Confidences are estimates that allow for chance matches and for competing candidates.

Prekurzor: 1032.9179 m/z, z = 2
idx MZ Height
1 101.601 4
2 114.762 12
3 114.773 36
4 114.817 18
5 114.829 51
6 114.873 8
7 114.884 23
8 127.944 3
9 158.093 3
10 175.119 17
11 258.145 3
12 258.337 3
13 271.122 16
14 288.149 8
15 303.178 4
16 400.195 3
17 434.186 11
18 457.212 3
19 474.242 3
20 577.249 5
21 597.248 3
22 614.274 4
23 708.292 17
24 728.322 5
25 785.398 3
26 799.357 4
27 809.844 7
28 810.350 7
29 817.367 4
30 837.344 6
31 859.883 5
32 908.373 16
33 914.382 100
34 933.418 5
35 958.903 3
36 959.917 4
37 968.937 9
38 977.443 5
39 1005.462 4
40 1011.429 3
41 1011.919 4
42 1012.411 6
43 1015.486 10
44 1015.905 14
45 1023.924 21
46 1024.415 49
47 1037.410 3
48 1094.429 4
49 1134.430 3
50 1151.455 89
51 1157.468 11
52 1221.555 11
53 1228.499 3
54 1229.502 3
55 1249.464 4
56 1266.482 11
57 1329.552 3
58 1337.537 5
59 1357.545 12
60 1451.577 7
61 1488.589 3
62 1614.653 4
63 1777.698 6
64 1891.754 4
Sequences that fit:
1. MRYYNADGGEAEMCGNGAR: confident
Modifications: none
Formula: C82H125N27O30S3
Precursor error: -1.7 ppm
Species: Akkermansia muciniphila
Order taken from the database: M1-R2, G15-N16, G17-A18
Fragment assignments:
175.119: y1
303.178: y3
474.242: y5
577.249: y6
708.292: y7
837.344: y8
908.373: y9
1037.410: y10
1094.429: y11
1151.455: y12
1266.482: y13
1337.537: y14
1451.577: y15
1777.698: y17
288.149: b2
614.274: b4
728.322: b5
799.357: b6
914.382: b7
1157.468: b10
1228.499: b11
1357.545: b12
1488.589: b13
158.093: y1-NH3
400.195: y4-NH3
457.212: y5-NH3
1134.430: y12-NH3
1249.464: y13-NH3
271.122: b2-NH3
434.186: b3-NH3
597.248: b4-NH3
1329.552: a12
1023.924: p-H2O++
1024.415: p-NH3++
1229.502: b11 isotope

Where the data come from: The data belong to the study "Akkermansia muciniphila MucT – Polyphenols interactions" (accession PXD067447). Source organism: Akkermansia muciniphila ATCC BAA-835. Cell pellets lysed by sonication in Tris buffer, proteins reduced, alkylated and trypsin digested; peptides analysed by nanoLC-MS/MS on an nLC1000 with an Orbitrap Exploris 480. Recorded for this sample: strain: MucT (ATCC BAA-835); material: cells; medium: basal medium; treatment: vehicle control; time: 21 h. Digest: trypsin. Mass spectrometer Orbitrap Exploris 480, fragmentation HCD.